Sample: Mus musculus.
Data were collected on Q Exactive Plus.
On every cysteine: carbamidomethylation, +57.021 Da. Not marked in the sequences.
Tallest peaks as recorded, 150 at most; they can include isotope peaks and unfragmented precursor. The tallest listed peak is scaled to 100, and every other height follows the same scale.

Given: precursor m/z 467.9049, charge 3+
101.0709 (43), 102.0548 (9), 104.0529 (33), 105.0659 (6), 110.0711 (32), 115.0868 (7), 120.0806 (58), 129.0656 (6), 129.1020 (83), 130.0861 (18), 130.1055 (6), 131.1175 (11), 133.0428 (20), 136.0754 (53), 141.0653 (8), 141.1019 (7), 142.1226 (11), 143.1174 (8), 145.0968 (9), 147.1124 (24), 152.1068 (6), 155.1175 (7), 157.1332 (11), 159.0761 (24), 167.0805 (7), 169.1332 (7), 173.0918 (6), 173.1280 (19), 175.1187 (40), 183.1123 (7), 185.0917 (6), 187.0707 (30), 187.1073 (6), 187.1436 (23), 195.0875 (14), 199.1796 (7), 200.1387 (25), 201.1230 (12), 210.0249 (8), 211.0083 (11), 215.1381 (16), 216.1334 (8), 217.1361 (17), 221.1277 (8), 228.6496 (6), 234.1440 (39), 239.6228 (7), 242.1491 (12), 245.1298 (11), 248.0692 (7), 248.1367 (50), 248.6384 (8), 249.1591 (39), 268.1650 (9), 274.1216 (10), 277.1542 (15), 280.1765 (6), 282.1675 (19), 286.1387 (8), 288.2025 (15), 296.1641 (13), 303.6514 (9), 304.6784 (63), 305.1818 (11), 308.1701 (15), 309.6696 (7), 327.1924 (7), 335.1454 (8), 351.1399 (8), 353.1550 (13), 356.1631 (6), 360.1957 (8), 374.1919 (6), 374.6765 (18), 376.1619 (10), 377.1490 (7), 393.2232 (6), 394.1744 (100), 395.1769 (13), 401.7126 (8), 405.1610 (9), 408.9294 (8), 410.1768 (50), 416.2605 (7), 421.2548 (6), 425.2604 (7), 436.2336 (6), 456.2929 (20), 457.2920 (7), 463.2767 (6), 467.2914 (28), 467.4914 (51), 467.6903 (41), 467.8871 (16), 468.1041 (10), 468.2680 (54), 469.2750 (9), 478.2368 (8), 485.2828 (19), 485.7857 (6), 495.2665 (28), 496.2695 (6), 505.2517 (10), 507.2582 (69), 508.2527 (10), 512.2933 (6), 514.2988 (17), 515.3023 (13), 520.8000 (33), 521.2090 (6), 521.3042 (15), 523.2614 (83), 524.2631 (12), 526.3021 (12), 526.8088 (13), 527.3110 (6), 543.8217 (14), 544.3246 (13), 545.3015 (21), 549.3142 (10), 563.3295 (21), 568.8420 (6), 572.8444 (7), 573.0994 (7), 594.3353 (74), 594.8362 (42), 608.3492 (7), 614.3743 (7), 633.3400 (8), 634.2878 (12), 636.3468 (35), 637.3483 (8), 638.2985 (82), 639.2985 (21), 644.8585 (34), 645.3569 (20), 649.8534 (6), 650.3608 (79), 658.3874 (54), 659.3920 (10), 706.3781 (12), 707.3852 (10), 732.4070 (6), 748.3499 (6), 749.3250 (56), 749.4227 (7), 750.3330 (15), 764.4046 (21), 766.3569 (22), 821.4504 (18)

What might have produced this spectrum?
SQHGILQMICSK (very high)

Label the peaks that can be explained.
147.1124 is y1+ +K, 234.1440 is y2+ +S, 394.1744 is y3+ +C, 507.2582 is y4+ +I, 638.2985 is y5+ +M, 766.3569 is y6+ +Q, 353.1550 is b3+ +SQH, 410.1768 is b4+ +G, 523.2614 is b5+ +I, 636.3468 is b6+ +L, 764.4046 is b7+ +Q, 129.1020 is y1-H2O+, 130.0861 is y1-NH3+, 216.1334 is y2-H2O+, 376.1619 is y3-H2O+, 377.1490 is y3-NH3+, 245.1298 is y4-H2O++, 748.3499 is y6-H2O+, 749.3250 is y6-NH3+, 374.6765 is y6-H2O++, 335.1454 is b3-H2O+, 505.2517 is b5-H2O+, 309.6696 is b6-H2O++, 374.1919 is b7-NH3++, 495.2665 is a5+, 608.3492 is a6+, 308.1701 is int HGI, 405.1610 is int MIC, 421.2548 is int HGIL, 436.2336 is int QHGI, 101.0709 is immonium Q, 104.0529 is immonium M, 110.0711 is immonium H, 133.0428 is immonium C(cam), 130.1055 is y1-H2O+ isotope, 395.1769 is y3+ isotope, 496.2695 is a5+ isotope, 508.2527 is y4+ isotope, 524.2631 is b5+ isotope, 637.3483 is b6+ isotope, 639.2985 is y5+ isotope, 750.3330 is y6-NH3+ isotope

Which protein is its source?
Proliferation marker protein Ki-67 (Mki67, E9PVX6), residues 574 to 585.